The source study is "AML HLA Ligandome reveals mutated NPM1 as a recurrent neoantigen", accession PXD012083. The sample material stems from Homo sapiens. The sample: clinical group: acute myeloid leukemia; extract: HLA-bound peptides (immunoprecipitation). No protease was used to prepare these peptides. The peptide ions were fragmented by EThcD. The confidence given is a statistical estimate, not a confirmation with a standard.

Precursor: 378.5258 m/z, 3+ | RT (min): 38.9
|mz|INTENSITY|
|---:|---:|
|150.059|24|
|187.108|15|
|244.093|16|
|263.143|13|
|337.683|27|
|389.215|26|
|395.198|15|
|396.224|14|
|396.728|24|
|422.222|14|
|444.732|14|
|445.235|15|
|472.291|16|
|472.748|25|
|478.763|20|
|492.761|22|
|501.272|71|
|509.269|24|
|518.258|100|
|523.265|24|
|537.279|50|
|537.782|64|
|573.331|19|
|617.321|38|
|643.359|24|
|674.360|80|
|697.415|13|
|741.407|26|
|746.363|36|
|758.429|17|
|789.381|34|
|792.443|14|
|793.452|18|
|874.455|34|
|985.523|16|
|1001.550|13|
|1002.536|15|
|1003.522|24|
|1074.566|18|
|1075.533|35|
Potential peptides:
1. DQKERDVIM	99%
Mods: none | Theoretical neutral mass: 1132.5547 Da | Precursor error: +0.8 ppm | Explained intensity: 54% | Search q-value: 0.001 | Order not fixed by the main ion series: D1-Q2
Assignments: 518.258: c4 | 674.360: c5 | 501.272: c8++ | 617.321: z5 | 746.363: z6 | 789.381: c6 | 874.455: z7 | 337.683: c5++ | 389.215: c3 | 1003.522: z8+H | 150.059: y1 | 492.761: b8++ | 244.093: b2 | 445.235: c7++ M+1 | 395.198: c6++ | 444.732: c7++ | 1001.550: c8 | 263.143: y2